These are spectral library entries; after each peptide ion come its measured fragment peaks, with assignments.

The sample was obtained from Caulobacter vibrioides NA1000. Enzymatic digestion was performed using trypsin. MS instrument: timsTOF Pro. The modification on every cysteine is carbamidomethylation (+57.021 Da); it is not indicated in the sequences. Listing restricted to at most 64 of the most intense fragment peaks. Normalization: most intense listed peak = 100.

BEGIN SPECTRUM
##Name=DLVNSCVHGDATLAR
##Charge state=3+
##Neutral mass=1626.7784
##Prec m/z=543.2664
mz	Abundance (%)	Ion
1300.606	100	y12+
1399.679	53	y13+
840.429	48	y8+
1399.691	47
703.375	44	y7+
1084.536	36
886.493	29
1186.556	28	y11+
700.339	28	y13++
1283.580	27	y12-NH3+
598.234	16
942.461	16
420.723	14	y8++
656.293	14
690.825	13
701.417	12
646.352	12	y6+
804.408	12
641.803	11	y12-H2O++
939.511	11	y9+
523.296	10
840.455	10
681.412	10
362.115	8	NSC internal
229.116	8	b2+
588.335	8
608.364	8
612.314	8
697.297	7
482.246	7
518.267	7
370.176	7
886.532	7
423.728	7
807.399	6
470.255	6	y9++
804.400	6
204.133	6
669.307	6
285.646	6
774.388	6
914.366	6
643.396	6
550.265	6	y10++
531.321	6	y5+
692.325	6
443.169	6
460.823	6
538.256	6
404.191	5
471.707	5
639.976	5
707.879	5
477.583	5
596.791	5
252.123	5
530.357	5
563.336	5
996.565	5
487.242	5
385.175	5
246.152	5	y2+
416.716	5
531.342	5
END SPECTRUM
Probability correct: 99%

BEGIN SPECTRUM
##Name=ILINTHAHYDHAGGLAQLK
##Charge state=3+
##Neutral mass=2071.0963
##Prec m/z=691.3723
mz	Abundance (%)	Ion
1845.935	100	y17+
1959.022	95	y18+
686.420	49	y7+
757.451	49	y8+
1618.801	36	y15+
615.985	31	y17+++
2076.174	25
1970.988	23
1848.962	23
1715.836	22	y16-NH3+
686.379	21
655.831	19
925.479	17
546.242	17
649.317	16	b11-H2O++
616.311	16
685.703	15	precursor-NH3+++
780.850	15
610.310	14
867.934	13
759.384	13	y14++
907.461	12	b17++ isotope
438.254	11
536.663	11
388.254	11	y3+
794.371	11
506.593	11
675.110	10
961.944	10
534.197	10
578.629	10
866.927	10	y16++
518.117	10
619.589	10
723.364	10
437.283	9	b4-NH3+
601.799	9
411.207	9
494.585	9
614.287	9
534.940	9
798.015	9
828.926	9
906.963	9	b17++
885.412	9
857.912	9	y16-H2O++
684.843	9	b12-H2O++
686.328	9
976.493	9
616.287	9
652.370	9
371.221	8
587.796	8
680.850	8
341.252	8
545.249	8
495.579	8
596.636	8
682.843	8
342.212	8
750.869	8	b14++
680.338	8
942.029	8
1009.537	8	y10+
END SPECTRUM
Probability correct: 99%